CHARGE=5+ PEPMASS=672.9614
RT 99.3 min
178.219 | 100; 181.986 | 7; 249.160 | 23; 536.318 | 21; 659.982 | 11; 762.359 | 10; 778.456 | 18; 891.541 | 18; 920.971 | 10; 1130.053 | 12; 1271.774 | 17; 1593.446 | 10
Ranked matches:
1. LYNQGKPVNFDDYGDIHIPAVILK[+114.0429]TFLR - 0.60
Observed mass: 3359.771 Da
Interpreted peaks: 249.160 a2; 536.318 y4; 778.456 y5; 891.541 y6; 1271.774 y10

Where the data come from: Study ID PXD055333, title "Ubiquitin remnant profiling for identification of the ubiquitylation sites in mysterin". The biological source of the sample is Homo sapiens. Experimental condition: strain: HEK293T; material: cells; genotype: mysterin wild type overexpression; extract: K-ε-GG ubiquitin remnant peptide enrichment. Peptides were produced with trypsin as the protease. How were the spectra acquired? On Orbitrap Fusion Lumos, using HCD.